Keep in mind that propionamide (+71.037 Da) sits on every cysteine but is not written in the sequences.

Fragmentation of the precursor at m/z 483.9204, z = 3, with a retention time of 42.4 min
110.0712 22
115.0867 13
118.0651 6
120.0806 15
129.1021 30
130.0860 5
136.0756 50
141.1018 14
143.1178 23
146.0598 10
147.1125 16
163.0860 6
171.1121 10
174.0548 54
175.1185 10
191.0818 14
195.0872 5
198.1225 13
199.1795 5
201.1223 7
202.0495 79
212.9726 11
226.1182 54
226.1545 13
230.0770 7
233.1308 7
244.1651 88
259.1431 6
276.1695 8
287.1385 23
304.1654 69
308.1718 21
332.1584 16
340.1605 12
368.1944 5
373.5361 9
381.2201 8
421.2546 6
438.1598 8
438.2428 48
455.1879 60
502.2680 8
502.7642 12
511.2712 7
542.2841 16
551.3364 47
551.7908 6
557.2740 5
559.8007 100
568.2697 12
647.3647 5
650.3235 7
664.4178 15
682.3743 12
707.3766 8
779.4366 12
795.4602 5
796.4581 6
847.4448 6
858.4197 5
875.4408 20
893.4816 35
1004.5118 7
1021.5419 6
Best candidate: W[+31.9898]LPQNDLLGHPK (prob. 45%) / W[+31.9898]IPQNDLLGHPK (prob. 45%)
The sequence fits with Ile and with Leu.
Precursor neutral mass: 1448.739 Da
Fragment ions for the leading candidate:
147.1125 y1
244.1651 y2
381.2201 y3
438.2428 y4
551.3364 y5
276.1695 y5^2+
664.4178 y6
779.4366 y7
893.4816 y8
1021.5419 y9
511.2712 y9^2+
559.8007 y10^2+
373.5361 y10^3+
332.1584 b2
557.2740 b4
129.1021 y1-H2O
130.0860 y1-NH3
226.1545 y2-H2O
1004.5118 y9-NH3
502.2680 y9-H2O^2+
502.7642 y9-NH3^2+
191.0818 a1
304.1654 a2
143.1178 int(LG-CO)
171.1121 int(LG)
195.0872 int(GH)
198.1225 int(PQ-CO)
226.1182 int(PQ)
230.0770 int(ND)
308.1718 int(LGH)
340.1605 int(PQN)
421.2546 int(LLGH)
455.1879 int(PQND)
568.2697 int(PQNDL)
110.0712 Imm-H

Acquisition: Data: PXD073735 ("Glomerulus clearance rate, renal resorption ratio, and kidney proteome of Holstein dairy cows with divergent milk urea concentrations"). The biological source of the sample is Bos taurus. Experimental condition: strain: German Holstein; material: kidney cortex and medulla; medium: total mixed ration, 15% crude protein. Cleavage enzyme: trypsin. The instrument was Q Exactive HF.